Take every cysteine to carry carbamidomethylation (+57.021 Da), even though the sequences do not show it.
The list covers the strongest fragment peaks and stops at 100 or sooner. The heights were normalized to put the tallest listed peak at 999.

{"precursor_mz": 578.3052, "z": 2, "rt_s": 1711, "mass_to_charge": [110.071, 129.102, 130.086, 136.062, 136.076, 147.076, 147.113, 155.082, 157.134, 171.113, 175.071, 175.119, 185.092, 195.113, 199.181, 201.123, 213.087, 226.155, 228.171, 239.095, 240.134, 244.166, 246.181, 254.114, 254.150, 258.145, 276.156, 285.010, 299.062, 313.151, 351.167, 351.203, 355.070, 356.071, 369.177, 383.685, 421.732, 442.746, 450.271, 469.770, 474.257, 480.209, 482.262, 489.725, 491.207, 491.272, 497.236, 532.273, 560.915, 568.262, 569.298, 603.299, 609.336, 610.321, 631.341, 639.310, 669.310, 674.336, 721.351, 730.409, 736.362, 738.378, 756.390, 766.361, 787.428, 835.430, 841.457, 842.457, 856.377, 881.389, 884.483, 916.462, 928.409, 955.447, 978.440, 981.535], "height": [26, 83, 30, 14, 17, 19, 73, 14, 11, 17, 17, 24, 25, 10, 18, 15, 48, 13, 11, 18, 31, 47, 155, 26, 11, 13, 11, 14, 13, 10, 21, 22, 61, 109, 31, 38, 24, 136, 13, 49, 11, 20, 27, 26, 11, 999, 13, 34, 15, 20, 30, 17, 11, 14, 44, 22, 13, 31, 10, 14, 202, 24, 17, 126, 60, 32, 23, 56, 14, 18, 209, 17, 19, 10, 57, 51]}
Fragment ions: 147.11 [y1 +K], 246.18 [y2 +V], 532.27 [y5 +GND], 631.34 [y6 +V], 730.41 [y7 +V], 787.43 [y8 +G], 884.48 [y9 +P], 442.75 [y9^2], 981.54 [y10 +P], 491.27 [y10^2], 175.07 [b2 +SS], 369.18 [b4 +PP], 129.10 [y1-18], 130.09 [y1-17], 228.17 [y2-18], 482.26 [y10-18^2], 254.11 [b3-18], 351.17 [b4-18], 147.08 [a2], 569.30 [parent-18^2], 155.08 [internal-PG], 185.09 [internal-SP], 195.11 [internal-PP], 254.15 [internal-PGV], 351.20 [internal-PPGV], 450.27 [internal-PPGVV]
Candidate sequences:
#1 SSPPGVVGNDVK [firm, 99%]
Formula: C49H82N14O18
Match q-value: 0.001
Protein's organism: Cricetulus griseus
Order not shown by the fragments: G8-D10

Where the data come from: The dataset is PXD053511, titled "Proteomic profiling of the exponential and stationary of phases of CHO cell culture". The biological source of the sample is Cricetulus griseus. Sample conditions: strain: CHO-K1GS (non-antibody producing); material: cell pellet; medium: CD FortiCHO with 4 mM L-glutamine; treatment: cycloheximide before harvest; dose: 100 µg/ml for 5 min; time: 96 h (exponential phase). Digestion protease: trypsin. Instrument: Orbitrap Eclipse (fragmentation by HCD).